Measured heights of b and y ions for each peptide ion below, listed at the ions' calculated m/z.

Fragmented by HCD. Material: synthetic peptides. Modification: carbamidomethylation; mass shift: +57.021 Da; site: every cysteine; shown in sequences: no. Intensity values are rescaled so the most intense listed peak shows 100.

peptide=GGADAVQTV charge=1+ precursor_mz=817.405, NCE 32
[118.086]=20 = y1;[186.087]=16 = b3;[219.134]=7 = y2;[301.114]=55 = b4
[347.193]=24 = y3;[372.151]=100 = b5;[471.220]=60 = b6;[599.278]=13 = b7
[700.326]=10 = b8

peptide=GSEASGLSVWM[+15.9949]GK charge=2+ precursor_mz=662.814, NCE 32
[145.061]=40 = b2;[147.113]=7 = y1;[204.134]=35 = y2;[274.103]=52 = b3
[345.140]=24 = b4;[351.170]=66 = y3;[432.173]=10 = b5;[489.194]=5 = b6
[537.249]=98 = y4;[602.278]=5 = b7;[636.317]=34 = y5;[689.310]=1 = b8
[723.349]=100 = y6;[788.378]=1 = b9;[836.433]=25 = y7;[893.455]=66 = y8
[980.487]=74 = y9;[1051.524]=30 = y10;[1180.567]=2 = y11

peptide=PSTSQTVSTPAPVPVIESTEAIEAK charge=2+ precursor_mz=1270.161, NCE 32
[147.113]=6 = y1;[185.092]=5 = b2;[218.150]=9 = y2;[286.140]=10 = b3
[347.193]=13 = y3;[373.172]=13 = b4;[460.277]=11 = y4;[501.230]=37 = b5
[531.314]=16 = y5;[602.278]=31 = b6;[643.846]=3 = y12++;[660.356]=7 = y6
[701.346]=36 = b7;[761.404]=8 = y7;[788.378]=16 = b8;[825.951]=2 = y16++
[848.436]=23 = y8;[889.426]=21 = b9;[977.479]=20 = y9;[986.479]=4 = b10
[1057.516]=8 = b11;[1090.563]=16 = y10;[1189.631]=2 = y11;[1253.637]=17 = b13
[1286.684]=59 = y12;[1385.752]=5 = y13;[1449.758]=3 = b15;[1482.805]=37 = y14
[1553.842]=7 = y15;[1562.842]=3 = b16;[1650.895]=100 = y16;[1751.943]=13 = y17
[1838.975]=27 = y18;[1938.043]=4 = y19

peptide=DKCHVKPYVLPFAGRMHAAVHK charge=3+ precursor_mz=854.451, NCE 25
[640.287]=50 = b5;[897.485]=100 = y16++;[961.533]=100 = y17++;[1139.590]=100 = b20++

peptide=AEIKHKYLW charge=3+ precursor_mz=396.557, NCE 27
[201.087]=52 = b2;[205.097]=68 = y1;[290.166]=1 = b5++;[314.171]=2 = b3
[318.181]=16 = y2;[354.214]=9 = b6++;[373.703]=12 = y5++;[435.745]=29 = b7++
[437.750]=32 = y6++;[481.245]=2 = y3;[492.287]=68 = b8++;[494.292]=100 = y7++
[558.814]=68 = y8++;[579.325]=2 = b5;[609.340]=16 = y4;[707.420]=6 = b6
[746.398]=43 = y5;[870.483]=5 = b7;[874.493]=11 = y6

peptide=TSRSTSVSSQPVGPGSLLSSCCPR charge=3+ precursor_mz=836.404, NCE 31
[175.119]=12 = y1;[272.172]=14 = y2;[345.188]=4 = b3;[360.188]=4 = b7++
[403.704]=5 = b8++;[432.202]=6 = y3;[511.249]=10 = b10++;[533.268]=4 = b5
[559.775]=9 = b11++;[592.233]=10 = y4;[617.289]=19 = y11++;[620.300]=8 = b6
[645.800]=18 = y12++;[679.265]=27 = y5;[686.347]=4 = b14++;[719.368]=36 = b7
[743.861]=29 = y14++;[766.297]=77 = y6;[806.400]=18 = b8;[814.916]=4 = b17++
[879.381]=62 = y7;[893.432]=16 = b9;[944.456]=4 = y18++;[992.465]=26 = y8
[1021.491]=100 = b10;[1079.497]=14 = y9;[1118.544]=5 = b11;[1136.519]=16 = y10
[1217.612]=35 = b12;[1233.571]=44 = y11;[1274.634]=34 = b13;[1290.593]=75 = y12
[1389.661]=9 = y13;[1486.714]=24 = y14

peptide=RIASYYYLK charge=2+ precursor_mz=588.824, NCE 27
[147.113]=46 = y1;[260.197]=31 = y2;[341.230]=1 = b3;[377.698]=6 = b6++
[423.260]=13 = y3;[459.229]=7 = b7++;[586.324]=4 = y4;[591.325]=20 = b5
[754.388]=69 = b6;[907.456]=3 = y7;[917.452]=100 = b7;[1020.540]=5 = y8
[1030.536]=69 = b8